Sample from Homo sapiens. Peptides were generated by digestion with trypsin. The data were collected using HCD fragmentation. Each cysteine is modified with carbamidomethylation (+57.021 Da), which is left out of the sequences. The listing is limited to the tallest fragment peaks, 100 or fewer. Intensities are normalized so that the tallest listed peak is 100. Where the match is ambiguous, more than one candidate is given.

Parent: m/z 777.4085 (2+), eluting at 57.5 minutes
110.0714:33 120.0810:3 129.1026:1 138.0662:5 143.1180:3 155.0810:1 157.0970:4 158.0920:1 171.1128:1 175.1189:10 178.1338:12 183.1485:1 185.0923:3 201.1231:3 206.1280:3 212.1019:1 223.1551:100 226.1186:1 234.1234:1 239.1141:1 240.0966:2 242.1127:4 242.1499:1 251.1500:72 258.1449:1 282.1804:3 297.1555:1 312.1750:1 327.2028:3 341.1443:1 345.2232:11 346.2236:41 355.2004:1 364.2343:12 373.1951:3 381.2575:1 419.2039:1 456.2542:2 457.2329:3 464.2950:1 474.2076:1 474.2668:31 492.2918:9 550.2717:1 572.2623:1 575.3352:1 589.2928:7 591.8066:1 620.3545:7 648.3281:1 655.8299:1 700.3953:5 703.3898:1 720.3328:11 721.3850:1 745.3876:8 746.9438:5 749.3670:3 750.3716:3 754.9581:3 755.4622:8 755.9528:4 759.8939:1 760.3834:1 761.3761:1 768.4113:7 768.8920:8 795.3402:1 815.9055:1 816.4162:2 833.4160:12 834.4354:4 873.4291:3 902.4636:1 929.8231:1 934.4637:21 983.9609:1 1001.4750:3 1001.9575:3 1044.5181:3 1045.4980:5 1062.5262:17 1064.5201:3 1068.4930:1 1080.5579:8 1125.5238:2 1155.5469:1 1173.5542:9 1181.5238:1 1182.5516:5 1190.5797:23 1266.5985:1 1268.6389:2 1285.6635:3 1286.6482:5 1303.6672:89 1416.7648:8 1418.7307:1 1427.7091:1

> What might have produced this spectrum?
HILQQTLMDEGLR
Estimated confidence: 0.99

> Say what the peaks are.
- y1, 175.1189
- y3, 345.2232
- y4, 474.2668
- y5, 589.2928
- y6, 720.3328
- y7, 833.4160
- y8, 934.4637
- y9, 1062.5262
- y10, 1190.5797
- y11, 1303.6672
- b2, 251.1500
- b3, 364.2343
- b4, 492.2918
- b5, 620.3545
- b9, 1080.5579
- y1-NH3, 158.0920
- y4-H2O, 456.2542
- y5-NH3, 572.2623
- y9-H2O, 1044.5181
- y9-NH3, 1045.4980
- y10-NH3, 1173.5542
- y11-H2O, 1285.6635
- y11-NH3, 1286.6482
- b3-H2O, 346.2236
- b6-H2O, 703.3898
- a2, 223.1551
- a4, 464.2950
- precursor-NH3++, 768.8920
- int(GL-CO), 143.1180
- int(GL), 171.1128
- int(LQ), 242.1499
- immonium H, 110.0714

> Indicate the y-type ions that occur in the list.
y1, y3, y4, y5, y6, y7, y8, y9, y10 and y11.

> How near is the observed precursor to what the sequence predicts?
The calculated m/z equals 777.4089; accordingly, the error equals -0.5 ppm.